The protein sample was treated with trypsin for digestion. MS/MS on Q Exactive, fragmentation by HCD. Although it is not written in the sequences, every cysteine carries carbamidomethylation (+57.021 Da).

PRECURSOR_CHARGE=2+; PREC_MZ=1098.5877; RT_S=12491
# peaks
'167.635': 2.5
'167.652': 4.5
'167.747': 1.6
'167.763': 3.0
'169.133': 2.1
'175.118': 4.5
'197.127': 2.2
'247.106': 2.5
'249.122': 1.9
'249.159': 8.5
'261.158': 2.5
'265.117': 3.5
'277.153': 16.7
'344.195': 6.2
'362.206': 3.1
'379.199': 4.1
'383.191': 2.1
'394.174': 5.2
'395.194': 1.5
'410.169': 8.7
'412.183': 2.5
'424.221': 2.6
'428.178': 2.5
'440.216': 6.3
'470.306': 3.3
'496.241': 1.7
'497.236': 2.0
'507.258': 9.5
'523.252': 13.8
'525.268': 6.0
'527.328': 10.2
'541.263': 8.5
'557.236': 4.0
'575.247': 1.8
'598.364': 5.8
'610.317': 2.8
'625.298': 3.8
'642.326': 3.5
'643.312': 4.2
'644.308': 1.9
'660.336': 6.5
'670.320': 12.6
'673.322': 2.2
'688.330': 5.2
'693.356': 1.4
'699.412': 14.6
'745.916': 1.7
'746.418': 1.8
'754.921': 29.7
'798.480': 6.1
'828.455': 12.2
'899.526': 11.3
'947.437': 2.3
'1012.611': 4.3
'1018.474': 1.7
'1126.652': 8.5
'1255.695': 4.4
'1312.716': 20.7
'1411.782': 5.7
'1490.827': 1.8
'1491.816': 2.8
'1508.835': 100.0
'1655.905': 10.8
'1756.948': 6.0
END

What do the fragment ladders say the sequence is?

With a charge of 2+, the precursor at m/z 1098.5877 amounts to 2195.161 Da as a neutral molecule.

y ladder, read from the C-terminal end, beginning with water plus a proton (19.018):
y1 175.118: +156.100 = R
y? 470.306: +295.188 = a stretch that the mass alone does not identify
y? 527.328: +57.022 = G
y? 598.364: +71.036 = A
y? 699.412: +101.048 = T
y? 798.480: +99.068 = V
y? 899.526: +101.046 = T
y? 1012.611: +113.085 = L/I
y? 1126.652: +114.041 = N
y? 1255.695: +129.043 = E
y? 1312.716: +57.021 = G
y? 1411.782: +99.066 = V
y? 1508.835: +97.053 = P
y? 1655.905: +147.070 = F
y? 1756.948: +101.043 = T
MH+ minus the last y ion: 439.22 = a stretch that the mass alone does not identify

Stepping through the b ions from the N-terminus, beginning from a proton (1.007):
b2 277.153: +276.146 = possibly L/I + Y
b3 440.216: +163.063 = Y
b4 541.263: +101.047 = T
b5 688.330: +147.067 = F

Result: [gap 276.146]YTFPVGENLTVTAG[gap 295.188]R, incomplete where a mass is shown. Any L could be I.

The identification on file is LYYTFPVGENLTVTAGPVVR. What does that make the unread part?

276.146: LY, 276.147 by calculation
295.188: PVV, 295.190 by calculation
The peptide's calculated mass is 2195.163 Da.

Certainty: confident
Matched peaks:
y1 175.12
y4 470.31
y5 527.33
y6 598.36
y7 699.41
y8 798.48
y9 899.53
y10 1012.61
y11 1126.65
y12 1255.70
y13 1312.72
y14 1411.78
y15 1508.84
y15^2+ 754.92
y16 1655.91
y16^2+ 828.46
y17 1756.95
b2 277.15
b3 440.22
b4 541.26
b5 688.33
y15-18 1490.83
y15-17 1491.82
y15-18^2+ 745.92
b4-18 523.25
b5-18 670.32
a2 249.16
a5 660.34
internal PV-28 169.13
internal PV 197.13
internal YT-18 247.11
internal TF 249.12
internal YT 265.12
internal FPV 344.20
internal PVGE 383.19
internal YTF-18 394.17
internal YYT-18 410.17
internal YTF 412.18
internal YYT 428.18
internal PVGEN 497.24
internal YYTF 575.25
internal PVGENL 610.32
y15-18^2+ isotope 746.42